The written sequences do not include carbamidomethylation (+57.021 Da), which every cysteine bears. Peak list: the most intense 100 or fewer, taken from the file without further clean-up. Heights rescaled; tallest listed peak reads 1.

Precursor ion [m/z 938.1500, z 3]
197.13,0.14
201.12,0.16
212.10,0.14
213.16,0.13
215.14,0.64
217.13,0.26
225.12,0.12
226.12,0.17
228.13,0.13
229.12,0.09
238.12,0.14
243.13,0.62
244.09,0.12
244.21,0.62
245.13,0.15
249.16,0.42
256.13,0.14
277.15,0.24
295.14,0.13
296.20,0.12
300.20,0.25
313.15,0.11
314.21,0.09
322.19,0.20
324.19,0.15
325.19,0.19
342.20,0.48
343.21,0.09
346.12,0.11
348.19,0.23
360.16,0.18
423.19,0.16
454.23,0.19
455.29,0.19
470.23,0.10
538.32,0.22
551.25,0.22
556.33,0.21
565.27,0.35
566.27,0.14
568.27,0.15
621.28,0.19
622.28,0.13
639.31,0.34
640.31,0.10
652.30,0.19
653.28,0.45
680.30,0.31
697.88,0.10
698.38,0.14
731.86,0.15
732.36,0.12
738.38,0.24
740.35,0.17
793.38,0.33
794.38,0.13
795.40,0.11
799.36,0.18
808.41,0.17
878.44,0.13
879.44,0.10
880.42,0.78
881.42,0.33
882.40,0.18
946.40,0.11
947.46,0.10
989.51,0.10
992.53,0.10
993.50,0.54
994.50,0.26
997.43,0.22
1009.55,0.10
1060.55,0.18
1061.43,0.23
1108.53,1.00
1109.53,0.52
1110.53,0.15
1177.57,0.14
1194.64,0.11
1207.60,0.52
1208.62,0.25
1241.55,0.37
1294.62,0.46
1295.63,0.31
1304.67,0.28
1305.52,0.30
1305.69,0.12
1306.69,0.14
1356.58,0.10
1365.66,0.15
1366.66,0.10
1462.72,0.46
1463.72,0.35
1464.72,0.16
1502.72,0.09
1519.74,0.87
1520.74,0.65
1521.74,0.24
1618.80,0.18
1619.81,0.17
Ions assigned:
- internal LS, 201.12
- internal IV, 213.16
- a2, 215.14
- b2-H2O, 225.12
- y3²⁺, 226.12
- internal LN, 228.13
- internal DL, 229.12
- internal PAS-H2O, 238.12
- b2, 243.13
- internal NE, 244.09
- internal PAS, 256.13
- internal GPAS, 313.15
- a3, 314.21
- y2, 322.19
- b3-H2O, 324.19
- internal PLN, 325.19
- b3, 342.20
- b3 M+1, 343.21
- internal PLNE, 454.23
- b4, 455.29
- internal PASVD, 470.23
- b5-H2O, 538.32
- b5, 556.33
- y4, 565.27
- y4 M+1, 566.27
- internal PLNEN, 568.27
- y11-NH3²⁺, 639.31
- y5, 680.30
- y13²⁺, 731.86
- y13²⁺ M+1, 732.36
- y6, 793.38
- y6 M+1, 794.38
- y7, 880.42
- y7 M+1, 881.42
- b9-NH3, 992.53
- y8, 993.50
- y8 M+1, 994.50
- b9, 1009.55
- y9, 1108.53
- y9 M+1, 1109.53
- y9 M+2, 1110.53
- b11, 1194.64
- y10, 1207.60
- y11, 1294.62
- y11 M+1, 1295.63
- y12, 1365.66
- y12 M+1, 1366.66
- y13, 1462.72
- y13 M+1, 1463.72
- y13 M+2, 1464.72
- y14-NH3, 1502.72
- y14, 1519.74
- y14 M+1, 1520.74
- y14 M+2, 1521.74
- y15, 1618.80
- y15 M+1, 1619.81
Potential peptides:
- EIVITPLNENAVGPASVDLSLDNEFR	0.99
Molecular formula: C123H198N32O43; Monoisotopic mass: 2811.4291 Da; Mass error: -0.3 ppm; Protein match: Deoxycytidine triphosphate deaminase, putative (EHI_140240, C4M472); Neutral mass: 2811.428 Da; Residues whose order the peaks leave open: E1-I2, P6-E9, N10-A11, F25-R26

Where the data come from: Organism of origin: Entamoeba histolytica HM-1:IMSS. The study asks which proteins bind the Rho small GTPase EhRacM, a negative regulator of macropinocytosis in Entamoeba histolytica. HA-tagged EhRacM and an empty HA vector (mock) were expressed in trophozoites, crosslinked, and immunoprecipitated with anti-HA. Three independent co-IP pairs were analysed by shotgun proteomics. Sample details: strain: HM-1:IMSS; material: trophozoites; genotype: empty vector (pEhEx-HA mock); treatment: DSP crosslinking; medium: BIS medium; extract: anti-HA co-immunoprecipitation eluate. The protease here was trypsin. The measurements were made on Orbitrap Fusion Lumos.